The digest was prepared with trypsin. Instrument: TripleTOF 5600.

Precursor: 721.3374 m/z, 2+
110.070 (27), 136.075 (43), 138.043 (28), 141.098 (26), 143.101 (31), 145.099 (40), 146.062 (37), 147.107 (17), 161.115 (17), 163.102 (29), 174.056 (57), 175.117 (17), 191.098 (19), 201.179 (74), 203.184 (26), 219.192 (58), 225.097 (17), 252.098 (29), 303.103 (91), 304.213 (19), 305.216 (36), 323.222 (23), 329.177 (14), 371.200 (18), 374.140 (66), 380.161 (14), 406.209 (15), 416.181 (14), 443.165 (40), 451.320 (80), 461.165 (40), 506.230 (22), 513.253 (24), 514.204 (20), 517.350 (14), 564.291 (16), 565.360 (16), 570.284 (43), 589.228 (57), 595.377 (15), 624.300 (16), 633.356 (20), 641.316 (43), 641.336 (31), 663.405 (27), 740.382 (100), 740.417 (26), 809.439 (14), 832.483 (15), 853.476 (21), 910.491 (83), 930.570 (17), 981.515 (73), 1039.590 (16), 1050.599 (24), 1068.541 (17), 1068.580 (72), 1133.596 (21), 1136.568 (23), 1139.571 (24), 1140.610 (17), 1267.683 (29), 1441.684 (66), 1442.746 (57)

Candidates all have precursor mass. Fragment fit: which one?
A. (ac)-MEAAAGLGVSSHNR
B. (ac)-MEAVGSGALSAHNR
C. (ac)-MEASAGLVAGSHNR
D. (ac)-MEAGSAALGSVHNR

Chosen: C ((ac)-MEASAGLVAGSHNR).

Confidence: 99%
Peak labels: 175.117 [y1] | 513.253 [y4] | 570.284 [y5] | 641.316 [y6] | 740.382 [y7] | 853.476 [y8] | 910.491 [y9] | 981.515 [y10] | 1068.541 [y11] | 1139.571 [y12] | 174.056 [b1] | 303.103 [b2] | 374.140 [b3] | 461.165 [b4] | 589.228 [b6] | 443.165 [b4-H2O] | 514.204 [b5-H2O] | 146.062 [a1] | 1441.684 [prec] | 225.097 [int SH] | 110.070 [immonium H]